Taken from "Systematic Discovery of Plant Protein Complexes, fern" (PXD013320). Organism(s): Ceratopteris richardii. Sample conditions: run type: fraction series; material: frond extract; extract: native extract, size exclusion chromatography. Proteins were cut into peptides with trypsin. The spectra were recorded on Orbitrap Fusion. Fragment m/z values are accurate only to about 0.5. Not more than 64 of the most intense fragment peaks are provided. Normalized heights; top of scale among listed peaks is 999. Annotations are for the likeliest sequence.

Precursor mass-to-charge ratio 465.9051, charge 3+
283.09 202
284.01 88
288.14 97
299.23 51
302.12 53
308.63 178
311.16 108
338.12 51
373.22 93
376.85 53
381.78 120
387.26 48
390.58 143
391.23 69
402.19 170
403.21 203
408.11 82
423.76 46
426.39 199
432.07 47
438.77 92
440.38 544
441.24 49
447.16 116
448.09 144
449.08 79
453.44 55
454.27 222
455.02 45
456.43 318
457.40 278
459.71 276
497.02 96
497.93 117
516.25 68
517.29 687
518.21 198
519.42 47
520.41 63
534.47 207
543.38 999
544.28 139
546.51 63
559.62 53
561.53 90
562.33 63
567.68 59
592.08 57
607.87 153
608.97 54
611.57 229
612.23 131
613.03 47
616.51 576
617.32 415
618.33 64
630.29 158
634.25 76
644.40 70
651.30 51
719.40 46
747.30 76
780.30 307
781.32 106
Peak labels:
288.14,y2+ +LR
402.19,y3+ +N
517.29,y4+ +D
308.63,y5++ +V
373.22,y6++ +E
543.38,y9++ +RPS
311.16,b2+ +YF
651.30,b5+ +RPS
780.30,b6+ +E
390.58,b6++
440.38,b7++ +V
497.93,b8++ +D
611.57,b10++ +NL
381.78,b6-H2O++
283.09,a2+ or b4++
616.51,y5+ or y10++
518.21,y4+ isotope
781.32,b6+ isotope
Proposed peptide: YFRPSEVDNLR
Match confidence: 99%
Modifications: none
Monoisotopic mass: 1394.6943 Da
Precursor error: -0.6 ppm
Cleavages seen: 7 of 10
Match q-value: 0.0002
Source protein: GDP-mannose 4,6-dehydratase (KP509_34G056900, A0A8T2QK35)
Measured neutral mass: 1394.693 Da